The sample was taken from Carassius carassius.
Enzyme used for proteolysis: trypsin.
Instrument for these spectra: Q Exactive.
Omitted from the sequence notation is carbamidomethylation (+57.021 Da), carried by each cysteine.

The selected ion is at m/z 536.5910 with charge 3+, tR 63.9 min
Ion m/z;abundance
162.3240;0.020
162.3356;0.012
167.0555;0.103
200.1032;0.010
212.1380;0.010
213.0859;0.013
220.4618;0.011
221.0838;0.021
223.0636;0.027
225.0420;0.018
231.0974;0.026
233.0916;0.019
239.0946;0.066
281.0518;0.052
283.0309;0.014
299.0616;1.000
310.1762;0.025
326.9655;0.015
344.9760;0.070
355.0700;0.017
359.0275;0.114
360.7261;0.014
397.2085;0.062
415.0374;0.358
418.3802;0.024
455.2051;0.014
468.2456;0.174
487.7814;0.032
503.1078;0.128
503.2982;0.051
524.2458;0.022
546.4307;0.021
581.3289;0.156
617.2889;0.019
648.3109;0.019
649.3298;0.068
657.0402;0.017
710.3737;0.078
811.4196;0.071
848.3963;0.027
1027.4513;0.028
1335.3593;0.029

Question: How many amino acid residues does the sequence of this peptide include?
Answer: Residues: 13.

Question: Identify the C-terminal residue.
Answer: That is lysine (K).

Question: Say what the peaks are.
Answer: 310.18 (y2); 397.21 (y3); 468.25 (y4); 581.33 (y5); 710.37 (y6); 811.42 (y7)

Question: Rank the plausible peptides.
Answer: YNKDFETEIASYK
Match confidence: almost certain, 99%
Alternatives: none

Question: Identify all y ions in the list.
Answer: y2, y3, y4, y5, y6 and y7.

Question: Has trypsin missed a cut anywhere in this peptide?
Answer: Count: 1. Location: after K3.

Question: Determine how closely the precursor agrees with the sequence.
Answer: Calculated m/z: 536.5911; error: -0.2 ppm.

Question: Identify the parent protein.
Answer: Eukaryotic translation initiation factor 3 subunit C (eif3c, A0A6P6L348, Carassius auratus), residues 148 to 160.